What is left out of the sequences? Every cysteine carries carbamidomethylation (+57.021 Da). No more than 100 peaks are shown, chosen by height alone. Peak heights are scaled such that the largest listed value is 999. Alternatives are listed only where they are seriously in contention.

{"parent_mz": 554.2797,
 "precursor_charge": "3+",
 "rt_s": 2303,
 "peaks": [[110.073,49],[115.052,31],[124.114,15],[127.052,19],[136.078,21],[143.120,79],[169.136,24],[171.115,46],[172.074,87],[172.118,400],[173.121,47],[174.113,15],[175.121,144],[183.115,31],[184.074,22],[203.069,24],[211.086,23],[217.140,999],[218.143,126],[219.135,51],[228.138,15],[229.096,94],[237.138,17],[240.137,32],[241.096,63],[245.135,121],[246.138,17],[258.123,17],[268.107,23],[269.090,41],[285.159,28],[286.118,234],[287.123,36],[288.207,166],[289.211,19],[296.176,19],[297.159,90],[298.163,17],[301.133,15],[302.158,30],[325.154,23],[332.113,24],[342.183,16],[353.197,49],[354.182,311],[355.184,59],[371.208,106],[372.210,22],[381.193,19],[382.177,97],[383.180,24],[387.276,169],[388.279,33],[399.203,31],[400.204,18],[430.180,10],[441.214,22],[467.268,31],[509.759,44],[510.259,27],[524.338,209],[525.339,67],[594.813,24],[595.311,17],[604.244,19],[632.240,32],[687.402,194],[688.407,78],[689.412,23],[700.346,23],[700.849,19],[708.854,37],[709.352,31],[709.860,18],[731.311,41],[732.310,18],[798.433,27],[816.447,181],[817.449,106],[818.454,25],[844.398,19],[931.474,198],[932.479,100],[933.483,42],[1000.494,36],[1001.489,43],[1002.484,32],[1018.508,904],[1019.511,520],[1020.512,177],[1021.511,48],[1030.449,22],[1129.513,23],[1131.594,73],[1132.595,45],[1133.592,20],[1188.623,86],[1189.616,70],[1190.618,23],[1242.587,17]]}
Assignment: MLGGNGISDEYHVIR, 0.99
Formula: C71H113N21O23S | Monoisotopic mass: 1659.8039 Da | Error: +8.0 ppm | Intensity explained: 76% | Residues the ladder does not order: M1-L2, G4-N5
Interpreted peaks: 110.073: Imm-H, 115.052: int. GG, 136.078: Imm-Y, 143.120: int. LG-CO, 171.115: int. LG, 172.074: int. GN, 175.121: y1+, 203.069: int. SD, 217.140: a2+, 218.143: a2+ iso1, 228.138: int. LGG, 229.096: int. GGN, 237.138: int. HV, 245.135: b2+, 246.138: b2+ iso1, 285.159: int. NGI, 286.118: int. GGNG, 287.123: int. GGNG iso1, 288.207: y2+, 289.211: y2+ iso1, 301.133: int. YH, 302.158: b3+, 332.113: int. SDE, 342.183: int. LGGN, 387.276: y3+, 388.279: y3+ iso1, 400.204: int. YHV, 430.180: int. EYH, 509.759: y8++, 510.259: y8++ iso1, 524.338: y4+, 525.339: y4+ iso1, 594.813: y10++, 595.311: y10++ iso1, 687.402: y5+, 688.407: y5+ iso1, 689.412: y5+ iso2, 700.346: y13-NH3++, 700.849: y13-NH3++ iso1, 708.854: y13++, 709.352: y13++ iso1, 709.860: y13++ iso2, 798.433: y6-H2O+, 816.447: y6+, 817.449: y6+ iso1, 818.454: y6+ iso2, 931.474: y7+, 932.479: y7+ iso1, 933.483: y7+ iso2, 1000.494: y8-H2O+, 1001.489: y8-NH3+, 1002.484: y8-NH3+ iso1, 1018.508: y8+, 1019.511: y8+ iso1, 1020.512: y8+ iso2, 1021.511: y8+ iso3, 1131.594: y9+, 1132.595: y9+ iso1, 1133.592: y9+ iso2, 1188.623: y10+, 1189.616: y10+ iso1, 1190.618: y10+ iso2

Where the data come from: The sample is from Homo sapiens. Peptide fragmentation: HCD.